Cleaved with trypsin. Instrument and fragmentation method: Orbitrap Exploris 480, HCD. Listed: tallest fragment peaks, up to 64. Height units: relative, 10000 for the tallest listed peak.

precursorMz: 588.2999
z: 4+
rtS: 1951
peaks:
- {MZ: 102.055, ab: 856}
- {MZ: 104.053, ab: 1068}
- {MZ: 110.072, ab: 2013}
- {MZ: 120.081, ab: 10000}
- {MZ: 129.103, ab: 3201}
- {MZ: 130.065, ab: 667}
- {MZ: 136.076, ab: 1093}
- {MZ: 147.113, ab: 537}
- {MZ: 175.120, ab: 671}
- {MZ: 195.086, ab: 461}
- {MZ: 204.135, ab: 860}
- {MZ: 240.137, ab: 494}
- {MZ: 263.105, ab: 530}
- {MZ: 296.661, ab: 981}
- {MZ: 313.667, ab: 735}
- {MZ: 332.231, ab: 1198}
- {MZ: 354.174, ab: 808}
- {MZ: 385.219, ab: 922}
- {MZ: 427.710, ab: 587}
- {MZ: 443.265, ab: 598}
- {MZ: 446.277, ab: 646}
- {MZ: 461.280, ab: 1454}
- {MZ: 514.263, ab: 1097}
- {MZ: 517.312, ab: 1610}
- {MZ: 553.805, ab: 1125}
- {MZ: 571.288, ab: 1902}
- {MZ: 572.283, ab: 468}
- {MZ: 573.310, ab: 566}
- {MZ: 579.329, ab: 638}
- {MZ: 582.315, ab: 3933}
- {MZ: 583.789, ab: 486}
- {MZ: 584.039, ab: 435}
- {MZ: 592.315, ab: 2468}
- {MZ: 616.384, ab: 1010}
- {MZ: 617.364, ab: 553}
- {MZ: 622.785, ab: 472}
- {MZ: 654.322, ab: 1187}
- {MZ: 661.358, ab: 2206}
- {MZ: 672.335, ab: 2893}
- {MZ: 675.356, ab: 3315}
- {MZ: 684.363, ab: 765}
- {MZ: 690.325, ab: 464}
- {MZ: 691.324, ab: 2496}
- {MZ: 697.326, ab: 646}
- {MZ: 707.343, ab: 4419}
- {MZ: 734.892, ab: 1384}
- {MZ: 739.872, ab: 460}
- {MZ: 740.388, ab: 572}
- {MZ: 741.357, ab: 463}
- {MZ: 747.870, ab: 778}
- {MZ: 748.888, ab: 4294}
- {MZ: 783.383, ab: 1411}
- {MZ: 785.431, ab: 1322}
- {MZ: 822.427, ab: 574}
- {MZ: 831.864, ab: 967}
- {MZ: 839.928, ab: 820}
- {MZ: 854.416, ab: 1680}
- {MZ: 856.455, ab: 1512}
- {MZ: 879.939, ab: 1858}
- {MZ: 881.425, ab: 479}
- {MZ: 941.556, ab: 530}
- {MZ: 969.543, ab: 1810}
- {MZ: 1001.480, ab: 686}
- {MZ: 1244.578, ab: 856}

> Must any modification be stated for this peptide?
None to report.

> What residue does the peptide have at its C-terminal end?
K, that is, lysine.

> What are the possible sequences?
- RVEEGTLALHGWFFDMEKGK (99%)

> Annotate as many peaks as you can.
147.113 y1, 204.135 y2, 332.231 y3, 461.280 y4, 592.315 y5, 296.661 y5 2+, 707.343 y6, 354.174 y6 2+, 854.416 y7, 427.710 y7 2+, 1001.480 y8, 1244.578 y10, 691.324 y11 2+, 747.870 y12 2+, 783.383 y13 2+, 839.928 y14 2+, 385.219 b3, 514.263 b4, 571.288 b5, 672.335 b6, 856.455 b8, 969.543 b9, 553.805 b10 2+, 582.315 b11 2+, 675.356 b12 2+, 748.888 b13 2+, 822.427 b14 2+, 879.939 b15 2+, 129.103 y1-H2O, 443.265 y4-H2O, 654.322 b6-H2O, 573.310 b11-H2O 2+, 583.789 precursor-H2O 4+, 584.039 precursor-NH3 4+, 195.086 int HG, 263.105 int FD, 102.055 imm(E), 104.053 imm(M), 110.072 imm(H), 120.081 imm(F)

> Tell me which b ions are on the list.
b3, b4, b5, b6, b8, b9, b10, b11, b12, b13, b14 and b15.